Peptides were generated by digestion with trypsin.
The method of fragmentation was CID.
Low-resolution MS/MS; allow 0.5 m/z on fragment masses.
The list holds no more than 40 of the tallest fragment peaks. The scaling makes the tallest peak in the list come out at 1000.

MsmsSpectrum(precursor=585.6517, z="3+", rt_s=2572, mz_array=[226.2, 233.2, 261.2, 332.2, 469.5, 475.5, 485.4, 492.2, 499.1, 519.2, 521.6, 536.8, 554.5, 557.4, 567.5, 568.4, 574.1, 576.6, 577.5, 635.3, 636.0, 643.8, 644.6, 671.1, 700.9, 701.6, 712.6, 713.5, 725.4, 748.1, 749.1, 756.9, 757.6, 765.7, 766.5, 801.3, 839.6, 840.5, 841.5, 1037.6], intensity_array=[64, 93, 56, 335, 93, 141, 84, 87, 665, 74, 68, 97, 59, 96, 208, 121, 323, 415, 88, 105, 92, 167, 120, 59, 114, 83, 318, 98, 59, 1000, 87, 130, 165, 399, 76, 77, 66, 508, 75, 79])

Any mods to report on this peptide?
Affirmative: a heavy SILAC label on K6 and a heavy SILAC label on K15.

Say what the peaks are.
226.2: y2
233.2: a2
261.2: b2
332.2: b3
469.5: b4
475.5: y12^3+
499.1: y13^3+
519.2: y9^2+
536.8: y14^3+
554.5: a5
643.8: b11^2+ or y11^2+
700.9: b12^2+
712.6: y12^2+
748.1: y13^2+
756.9: b13-H2O^2+ or b13-NH3^2+
765.7: b13^2+
801.3: b14^2+
1037.6: y9

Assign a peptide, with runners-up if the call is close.
FIAHIK(+8)PVQNEDEAK(+8) - 99%

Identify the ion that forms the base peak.
You are looking at y13^2+ at m/z 748.1, which corresponds to the last 13 residues (AHIKPVQNEDEAK), charge 2+.

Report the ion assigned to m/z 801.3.
The peak at m/z 801.3 is assigned to b14^2+, which represents the first 14 residues (FIAHIKPVQNEDEA), charge 2+.

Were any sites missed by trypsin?
The peptide contains none.